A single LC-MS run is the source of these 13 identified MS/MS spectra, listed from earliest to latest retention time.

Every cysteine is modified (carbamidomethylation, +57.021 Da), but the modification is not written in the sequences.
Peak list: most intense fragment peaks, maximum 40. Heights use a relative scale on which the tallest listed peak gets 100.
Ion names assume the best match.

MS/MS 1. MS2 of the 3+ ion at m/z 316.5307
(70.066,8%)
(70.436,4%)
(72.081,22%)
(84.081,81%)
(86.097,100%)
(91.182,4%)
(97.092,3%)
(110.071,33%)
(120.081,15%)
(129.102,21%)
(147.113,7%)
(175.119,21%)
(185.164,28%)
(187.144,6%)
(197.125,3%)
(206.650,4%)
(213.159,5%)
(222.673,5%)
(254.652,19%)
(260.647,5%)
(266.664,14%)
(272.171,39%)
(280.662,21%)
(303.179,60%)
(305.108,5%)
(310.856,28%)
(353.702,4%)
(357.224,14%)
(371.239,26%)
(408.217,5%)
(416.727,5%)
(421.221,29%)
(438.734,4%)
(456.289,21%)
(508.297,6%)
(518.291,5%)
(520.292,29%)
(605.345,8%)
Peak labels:
175.12	y1 +R
272.17	y2 +P
371.24	y3 +V
508.30	y4 +H
254.65	y4++
605.35	y5 +P
303.18	y5++
353.70	y6++ +T
280.66	b5-NH3++
310.86	precursor-NH3+++
70.07	imm. P
72.08	imm. V
84.08	imm. K-NH3
86.10	imm. L/I
110.07	imm. H
Likeliest peptide: KLTPHVPR - near certain
Modifications: none
Share of listed intensity explained: 66%
Bonds covered: 6 of 7

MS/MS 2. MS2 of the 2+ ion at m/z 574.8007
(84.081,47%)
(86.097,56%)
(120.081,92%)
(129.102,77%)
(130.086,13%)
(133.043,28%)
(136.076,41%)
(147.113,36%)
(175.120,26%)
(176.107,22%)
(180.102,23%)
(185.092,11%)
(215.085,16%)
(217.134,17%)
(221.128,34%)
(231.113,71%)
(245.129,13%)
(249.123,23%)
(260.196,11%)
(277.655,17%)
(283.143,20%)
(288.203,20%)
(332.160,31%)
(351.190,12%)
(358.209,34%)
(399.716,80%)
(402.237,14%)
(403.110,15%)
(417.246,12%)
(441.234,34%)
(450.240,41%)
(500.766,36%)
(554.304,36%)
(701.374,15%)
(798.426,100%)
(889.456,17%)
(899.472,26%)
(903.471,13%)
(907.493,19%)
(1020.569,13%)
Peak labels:
175.12	y1 +R
417.25	y3 +LE
554.30	y4 +H
277.66	y4++
701.37	y5 +F
351.19	y5++
798.43	y6 +P
399.72	y6++
899.47	y7 +T
450.24	y7++
500.77	y8++ +T
249.12	b2 +FT
441.23	y7-H2O++
231.11	b2-H2O
332.16	b3-H2O
221.13	a2
217.13	PF-CO internal
245.13	PF internal
86.10	imm. L/I
120.08	imm. F
Likeliest peptide: FTTPFHLER isolated at M+1 - very likely
Modifications: none
Share of listed intensity explained: 61%
Bonds covered: 7 of 8

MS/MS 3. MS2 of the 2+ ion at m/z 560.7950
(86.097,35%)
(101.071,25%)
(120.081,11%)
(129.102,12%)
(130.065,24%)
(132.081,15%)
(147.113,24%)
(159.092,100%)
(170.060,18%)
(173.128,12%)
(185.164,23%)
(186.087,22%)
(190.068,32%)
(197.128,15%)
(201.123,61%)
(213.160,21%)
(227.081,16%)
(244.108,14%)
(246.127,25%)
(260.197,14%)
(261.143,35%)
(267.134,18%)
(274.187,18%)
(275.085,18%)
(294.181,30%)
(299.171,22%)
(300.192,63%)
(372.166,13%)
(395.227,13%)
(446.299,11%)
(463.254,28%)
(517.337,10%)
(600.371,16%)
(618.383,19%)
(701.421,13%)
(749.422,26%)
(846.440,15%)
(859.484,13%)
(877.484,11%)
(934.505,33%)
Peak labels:
147.11	y1 +K
260.20	y2 +L
446.30	y4 +SV
517.34	y5 +A
618.38	y6 +T
749.42	y7 +M
877.48	y8 +Q
934.51	y9 +G
244.11	b2 +WG
372.17	b3 +Q
129.10	y1-H2O
600.37	y6-H2O
859.48	y8-H2O
300.19	SVL internal
86.10	imm. L/I
101.07	imm. Q
159.09	imm. W
Likeliest peptide: WGQMTASVLK - near certain
Modifications: none
Share of listed intensity explained: 46%
Bonds covered: 8 of 9

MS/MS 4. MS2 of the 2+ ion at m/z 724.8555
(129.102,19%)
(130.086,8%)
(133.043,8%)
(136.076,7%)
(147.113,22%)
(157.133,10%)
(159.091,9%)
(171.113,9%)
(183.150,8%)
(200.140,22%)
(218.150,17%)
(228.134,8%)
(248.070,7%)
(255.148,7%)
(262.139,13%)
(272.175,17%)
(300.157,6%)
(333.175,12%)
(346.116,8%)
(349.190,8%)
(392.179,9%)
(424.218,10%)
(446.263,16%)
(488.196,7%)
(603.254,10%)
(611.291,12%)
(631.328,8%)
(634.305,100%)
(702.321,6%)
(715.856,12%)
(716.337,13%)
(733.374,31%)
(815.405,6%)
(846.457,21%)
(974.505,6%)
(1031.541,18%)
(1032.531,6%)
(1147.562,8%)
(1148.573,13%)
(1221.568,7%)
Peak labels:
147.11	y1 +K
218.15	y2 +A
349.19	y3 +M
634.31	y6 +PGM
733.37	y7 +V
846.46	y8 +I
1031.54	y10 +GQ
171.11	b2 +IG
603.25	b6
716.34	b7 +I
815.41	b8 +V
129.10	y1-H2O
130.09	y1-NH3
200.14	y2-H2O
715.86	precursor-H2O++
248.07	SC internal
346.12	CGQ internal
488.20	PGMMA internal
133.04	imm. C(cam)
Likeliest peptide: IGSCGQIVPGMMAK - near certain
Modifications: only the fixed ones
Share of listed intensity explained: 64%
Bonds covered: 8 of 13

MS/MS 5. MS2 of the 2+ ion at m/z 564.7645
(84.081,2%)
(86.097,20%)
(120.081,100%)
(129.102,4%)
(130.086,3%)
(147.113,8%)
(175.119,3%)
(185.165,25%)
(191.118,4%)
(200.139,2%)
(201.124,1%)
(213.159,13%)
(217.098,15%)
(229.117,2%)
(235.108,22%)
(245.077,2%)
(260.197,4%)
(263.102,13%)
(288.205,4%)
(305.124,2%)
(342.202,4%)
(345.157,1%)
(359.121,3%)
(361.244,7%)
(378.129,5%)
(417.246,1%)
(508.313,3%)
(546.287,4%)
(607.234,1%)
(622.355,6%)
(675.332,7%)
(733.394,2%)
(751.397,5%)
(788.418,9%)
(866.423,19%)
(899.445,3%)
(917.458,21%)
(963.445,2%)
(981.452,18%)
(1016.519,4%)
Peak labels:
147.11	y1 +K
260.20	y2 +L
361.24	y3 +T
508.31	y4 +F
622.36	y5 +N
751.40	y6 +E
866.42	y7 +D
981.45	y8 +D
263.10	b2 +FD
378.13	b3 +D
129.10	y1-H2O
130.09	y1-NH3
733.39	y6-H2O
963.45	y8-H2O
235.11	a2
245.08	DE internal
359.12	DEN internal
84.08	imm. K-NH3
86.10	imm. L/I
120.08	imm. F
Likeliest peptide: FDDENFTLK - near certain
Modifications: none
Share of listed intensity explained: 66%
Bonds covered: 8 of 8
Probable second peptide in the scan: IVELEEELR (2+), giving y1 175.12, b2 213.16, y2 288.21, b3 342.20, y3 417.25, y4 546.29, y5 675.33, y6 788.42, y7 917.46, y8 1016.52

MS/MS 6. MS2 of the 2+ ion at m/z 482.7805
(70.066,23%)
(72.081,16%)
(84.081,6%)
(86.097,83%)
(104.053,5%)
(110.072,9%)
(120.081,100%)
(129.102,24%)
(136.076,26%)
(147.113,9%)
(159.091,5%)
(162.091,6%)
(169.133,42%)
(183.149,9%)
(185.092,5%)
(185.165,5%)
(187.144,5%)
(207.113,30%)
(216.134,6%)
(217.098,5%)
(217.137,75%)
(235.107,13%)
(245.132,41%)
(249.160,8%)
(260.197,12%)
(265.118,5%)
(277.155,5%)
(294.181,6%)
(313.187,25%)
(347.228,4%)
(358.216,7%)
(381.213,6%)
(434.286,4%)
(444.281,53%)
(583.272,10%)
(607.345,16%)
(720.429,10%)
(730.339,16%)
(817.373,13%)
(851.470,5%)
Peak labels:
260.20	y2 +KI
347.23	y3 +S
444.28	y4 +P
607.35	y5 +Y
720.43	y6 +L
851.47	y7 +M
245.13	b2 +IM
358.22	b3 +L
217.14	a2
185.09	PS internal
216.13	SK internal
249.16	LY-CO internal
277.16	LY internal
313.19	PSK internal
70.07	imm. P
84.08	imm. K-NH3
86.10	imm. L/I
104.05	imm. M
136.08	imm. Y
Likeliest peptide: IMLYPSKI - near certain
Modifications: none
Share of listed intensity explained: 55%
Bonds covered: 6 of 7

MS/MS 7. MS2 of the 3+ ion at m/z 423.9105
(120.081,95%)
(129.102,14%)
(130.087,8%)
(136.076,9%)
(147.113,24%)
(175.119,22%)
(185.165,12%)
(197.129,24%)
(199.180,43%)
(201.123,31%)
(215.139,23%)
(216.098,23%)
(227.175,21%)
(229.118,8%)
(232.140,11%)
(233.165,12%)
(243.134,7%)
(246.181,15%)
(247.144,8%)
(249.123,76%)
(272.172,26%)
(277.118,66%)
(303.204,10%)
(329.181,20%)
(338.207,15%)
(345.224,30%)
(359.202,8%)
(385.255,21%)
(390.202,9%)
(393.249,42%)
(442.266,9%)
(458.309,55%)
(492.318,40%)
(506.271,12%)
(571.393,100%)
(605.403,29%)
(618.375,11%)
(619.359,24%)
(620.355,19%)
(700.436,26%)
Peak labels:
175.12	y1 +R
272.17	y2 +P
385.26	y3 +L
216.10	b2 +TN
329.18	b3 +L
442.27	b4 +I
Likeliest peptide: TNLILDSQLPR - very likely
Modifications: none
Share of listed intensity explained: 12%
Bonds covered: 6 of 10

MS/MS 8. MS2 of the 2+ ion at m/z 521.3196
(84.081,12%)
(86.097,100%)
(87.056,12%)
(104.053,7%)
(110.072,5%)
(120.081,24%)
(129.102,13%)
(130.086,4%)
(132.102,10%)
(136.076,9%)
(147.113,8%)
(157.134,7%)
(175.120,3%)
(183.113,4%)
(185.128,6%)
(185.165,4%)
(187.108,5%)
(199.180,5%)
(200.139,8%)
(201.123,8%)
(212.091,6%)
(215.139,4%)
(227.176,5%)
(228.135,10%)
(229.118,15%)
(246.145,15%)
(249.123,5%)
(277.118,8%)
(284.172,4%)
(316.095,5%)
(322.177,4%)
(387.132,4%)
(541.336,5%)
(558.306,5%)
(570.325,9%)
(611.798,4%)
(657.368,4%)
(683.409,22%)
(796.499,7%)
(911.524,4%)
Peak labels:
132.10	y1 +L
246.15	y2 +N
570.33	b5
683.41	b6 +L
796.50	b7 +L
228.14	y2-H2O
229.12	y2-NH3
157.13	AL-CO internal
185.13	AL internal
199.18	LL-CO internal
227.18	LL internal
84.08	imm. K-NH3
86.10	imm. L/I
87.06	imm. N
Likeliest peptide: KQLEALLNL - near certain
Modifications: none
Share of listed intensity explained: 59%
Bonds covered: 4 of 8

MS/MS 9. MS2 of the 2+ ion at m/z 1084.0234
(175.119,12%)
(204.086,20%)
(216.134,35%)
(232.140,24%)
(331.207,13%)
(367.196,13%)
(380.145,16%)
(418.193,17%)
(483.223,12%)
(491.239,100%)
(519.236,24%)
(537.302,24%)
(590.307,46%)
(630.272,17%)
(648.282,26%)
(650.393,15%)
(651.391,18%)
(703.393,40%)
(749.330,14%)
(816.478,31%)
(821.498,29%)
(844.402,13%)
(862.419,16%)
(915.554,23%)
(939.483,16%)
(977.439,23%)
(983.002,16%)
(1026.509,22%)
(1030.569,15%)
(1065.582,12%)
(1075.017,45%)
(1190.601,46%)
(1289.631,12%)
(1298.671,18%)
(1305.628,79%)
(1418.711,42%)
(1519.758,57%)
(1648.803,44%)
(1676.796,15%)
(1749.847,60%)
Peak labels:
175.12	y1 +R
232.14	y2 +G
331.21	y3 +V
491.24	y4 +C
590.31	y5 +V
703.39	y6 +L
816.48	y7 +L
1030.57	y9 +DV
1190.60	y10 +C
1305.63	y11 +D
1418.71	y12 +L
1519.76	y13 +T
1648.80	y14 +E
1749.85	y15 +T
939.48	y16++ +K
983.00	y17++ +S
1026.51	y18++ +S
418.19	b4
519.24	b5 +T
648.28	b6 +E
749.33	b7 +T
862.42	b8 +L
977.44	b9 +D
1676.80	b15
630.27	b6-H2O
844.40	b8-H2O
1075.02	precursor-H2O++
216.13	SK internal
Likeliest peptide: DSSKTETLDCDVLLVCVGR - near certain
Modifications: only the fixed ones
Share of listed intensity explained: 81%
Bonds covered: 17 of 18

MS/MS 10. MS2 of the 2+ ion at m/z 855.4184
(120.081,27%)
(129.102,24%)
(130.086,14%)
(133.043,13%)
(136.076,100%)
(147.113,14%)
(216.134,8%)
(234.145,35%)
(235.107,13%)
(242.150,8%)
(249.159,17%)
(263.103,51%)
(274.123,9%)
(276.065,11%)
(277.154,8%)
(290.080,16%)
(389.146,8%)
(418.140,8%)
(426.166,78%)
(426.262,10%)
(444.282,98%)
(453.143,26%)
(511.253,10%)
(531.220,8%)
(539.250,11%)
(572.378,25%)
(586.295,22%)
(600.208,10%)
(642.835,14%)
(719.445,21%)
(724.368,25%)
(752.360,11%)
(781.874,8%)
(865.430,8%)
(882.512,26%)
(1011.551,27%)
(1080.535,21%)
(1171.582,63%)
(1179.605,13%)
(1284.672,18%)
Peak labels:
147.11	y1 +K
234.15	y2 +S
444.28	y4 +PL
572.38	y5 +K
719.45	y6 +F
882.51	y7 +Y
1011.55	y8 +E
1171.58	y9 +C
586.30	y9++
1284.67	y10 +L
642.84	y10++
724.37	y11++ +Y
263.10	b2 +FD
426.17	b3 +Y
539.25	b4 +L
129.10	y1-H2O
130.09	y1-NH3
216.13	y2-H2O
235.11	a2
511.25	a4
249.16	YL-CO internal
274.12	LC internal
277.15	YL internal
290.08	CE internal
453.14	CEY internal
600.21	CEYF internal
120.08	imm. F
133.04	imm. C(cam)
136.08	imm. Y
Likeliest peptide: FDYLCEYFKPLSK - near certain
Modifications: only the fixed ones
Share of listed intensity explained: 88%
Bonds covered: 10 of 12

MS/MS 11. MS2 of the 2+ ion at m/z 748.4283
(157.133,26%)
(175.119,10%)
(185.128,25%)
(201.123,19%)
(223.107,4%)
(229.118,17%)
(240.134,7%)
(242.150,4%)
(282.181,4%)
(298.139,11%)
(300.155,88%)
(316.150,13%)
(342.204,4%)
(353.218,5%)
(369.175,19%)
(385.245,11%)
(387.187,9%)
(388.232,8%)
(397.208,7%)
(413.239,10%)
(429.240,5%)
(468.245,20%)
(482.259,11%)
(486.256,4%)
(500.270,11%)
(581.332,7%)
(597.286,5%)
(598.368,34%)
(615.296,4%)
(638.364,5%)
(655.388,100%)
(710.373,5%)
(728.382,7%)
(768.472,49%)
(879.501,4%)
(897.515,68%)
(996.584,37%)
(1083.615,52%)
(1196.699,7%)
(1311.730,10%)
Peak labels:
175.12	y1 +R
388.23	y4 +GGV
598.37	y6 +PL
655.39	y7 +G
768.47	y8 +I
897.52	y9 +E
996.58	y10 +V
1083.62	y11 +S
1196.70	y12 +L
1311.73	y13 +D
185.13	b2 +AL
300.16	b3 +D
413.24	b4 +L
500.27	b5 +S
728.38	b7 +VE
638.36	y7-NH3
879.50	y9-H2O
482.26	b5-H2O
581.33	b6-H2O
710.37	b7-H2O
157.13	a2
385.25	a4
201.12	LS internal
229.12	LD internal
298.14	DLS-H2O internal
316.15	DLS internal
342.20	LDL internal
397.21	EIGP internal
Likeliest peptide: ALDLSVEIGPLGGVR - near certain
Modifications: none
Share of listed intensity explained: 88%
Bonds covered: 10 of 14

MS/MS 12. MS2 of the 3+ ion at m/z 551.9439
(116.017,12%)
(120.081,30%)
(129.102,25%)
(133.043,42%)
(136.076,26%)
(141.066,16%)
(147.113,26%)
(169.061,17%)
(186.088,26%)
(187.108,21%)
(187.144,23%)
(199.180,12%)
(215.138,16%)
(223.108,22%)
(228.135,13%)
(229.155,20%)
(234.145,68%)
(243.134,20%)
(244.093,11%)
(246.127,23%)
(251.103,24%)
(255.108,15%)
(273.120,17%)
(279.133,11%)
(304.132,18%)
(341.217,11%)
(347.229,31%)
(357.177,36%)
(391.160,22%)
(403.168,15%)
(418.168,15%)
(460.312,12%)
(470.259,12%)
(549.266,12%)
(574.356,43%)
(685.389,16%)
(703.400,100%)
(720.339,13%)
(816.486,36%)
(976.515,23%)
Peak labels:
147.11	y1 +K
234.15	y2 +S
347.23	y3 +I
460.31	y4 +L
574.36	y5 +N
703.40	y6 +E
816.49	y7 +I
976.52	y8 +C
186.09	b2 +AN
273.12	b3 +S
549.27	b5 +YL
129.10	y1-H2O
685.39	y6-H2O
169.06	b2-NH3
255.11	b3-H2O
418.17	b4-H2O
215.14	LE-CO internal
223.11	SY-CO internal
228.14	NL internal
243.13	LE internal
244.09	EN internal
251.10	SY internal
341.22	NLI internal
357.18	IEN internal
470.26	IENL internal
133.04	imm. C(cam)
136.08	imm. Y
Likeliest peptide: ANSYLECIENLISK - near certain
Modifications: only the fixed ones
Share of listed intensity explained: 75%
Bonds covered: 11 of 13

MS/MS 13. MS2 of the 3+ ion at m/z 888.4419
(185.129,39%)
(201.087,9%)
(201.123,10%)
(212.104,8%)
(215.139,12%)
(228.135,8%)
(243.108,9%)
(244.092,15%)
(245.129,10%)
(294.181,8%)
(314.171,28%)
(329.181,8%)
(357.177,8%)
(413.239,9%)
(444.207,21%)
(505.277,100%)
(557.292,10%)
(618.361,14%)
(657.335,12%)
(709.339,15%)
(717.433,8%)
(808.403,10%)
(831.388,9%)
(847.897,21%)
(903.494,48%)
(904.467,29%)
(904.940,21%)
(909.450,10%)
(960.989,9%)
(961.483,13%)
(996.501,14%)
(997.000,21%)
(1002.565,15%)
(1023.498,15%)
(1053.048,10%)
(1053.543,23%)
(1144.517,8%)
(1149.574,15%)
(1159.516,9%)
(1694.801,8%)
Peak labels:
294.18	y2 +FK
505.28	y4 +PN
618.36	y5 +I
717.43	y6 +V
903.49	y8 +GE
1002.57	y9 +V
657.34	b6
1159.52	b10
Likeliest peptide: WSGVNINMEQFLNQVGEVIPNFK - very likely
Modifications: none
Share of listed intensity explained: 32%
Bonds covered: 8 of 22

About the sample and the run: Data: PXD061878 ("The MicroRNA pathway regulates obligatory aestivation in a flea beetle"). Biological source: Psylliodes chrysocephalus. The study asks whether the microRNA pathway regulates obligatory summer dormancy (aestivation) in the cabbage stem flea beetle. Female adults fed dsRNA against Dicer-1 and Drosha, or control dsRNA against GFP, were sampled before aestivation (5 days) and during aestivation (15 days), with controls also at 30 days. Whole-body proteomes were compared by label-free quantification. Conditions of this sample: material: whole body, adult females (pool of 4). Digestion: trypsin. Instrument = Q Exactive; fragmentation = HCD.